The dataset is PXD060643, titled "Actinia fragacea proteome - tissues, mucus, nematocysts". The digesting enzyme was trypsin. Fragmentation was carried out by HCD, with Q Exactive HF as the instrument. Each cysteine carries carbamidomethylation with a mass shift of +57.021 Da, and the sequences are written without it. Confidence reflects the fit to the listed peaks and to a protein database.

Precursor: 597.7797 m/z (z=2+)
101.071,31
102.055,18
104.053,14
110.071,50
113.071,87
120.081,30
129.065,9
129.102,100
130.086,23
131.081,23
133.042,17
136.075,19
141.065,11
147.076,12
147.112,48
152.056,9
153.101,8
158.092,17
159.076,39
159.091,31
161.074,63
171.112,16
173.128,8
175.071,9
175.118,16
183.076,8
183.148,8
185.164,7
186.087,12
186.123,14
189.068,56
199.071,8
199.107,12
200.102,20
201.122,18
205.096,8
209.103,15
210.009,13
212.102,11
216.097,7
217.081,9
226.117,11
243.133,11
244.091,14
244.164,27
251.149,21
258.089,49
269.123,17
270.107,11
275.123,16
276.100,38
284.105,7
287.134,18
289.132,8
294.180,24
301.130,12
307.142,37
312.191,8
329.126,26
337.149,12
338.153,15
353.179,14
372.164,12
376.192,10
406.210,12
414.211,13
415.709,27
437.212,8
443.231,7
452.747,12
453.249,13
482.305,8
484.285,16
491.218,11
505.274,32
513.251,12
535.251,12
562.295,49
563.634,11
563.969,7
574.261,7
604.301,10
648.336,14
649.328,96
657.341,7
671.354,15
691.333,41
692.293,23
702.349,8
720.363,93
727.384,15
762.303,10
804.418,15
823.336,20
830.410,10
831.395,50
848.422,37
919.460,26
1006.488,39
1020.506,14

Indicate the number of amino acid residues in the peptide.
A total of 12 residues.

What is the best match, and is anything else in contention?
- GMSAQASGPNFK (0.99)

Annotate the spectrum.
147.112 y1, 294.180 y2, 505.274 y4, 562.295 y5, 649.328 y6, 720.363 y7, 848.422 y8, 919.460 y9, 1006.488 y10, 189.068 b2, 276.100 b3, 129.102 y1-H2O, 130.086 y1-NH3, 702.349 y7-H2O, 830.410 y8-H2O, 831.395 y8-NH3, 415.709 y8-H2O^2, 258.089 b3-H2O, 329.126 b4-H2O, 161.074 a2, 216.097 int(ASG), 269.123 int(GPN), 287.134 int(SAQ), 101.071 immonium Q, 104.053 immonium M, 120.081 immonium F

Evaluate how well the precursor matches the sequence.
Since the calculated m/z is 597.7822, the error works out to -4.2 ppm.

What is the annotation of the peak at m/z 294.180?
The m/z 294.180 peak is y2, meaning the last 2 residues (FK), charge 1+.

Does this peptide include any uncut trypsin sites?
No, none.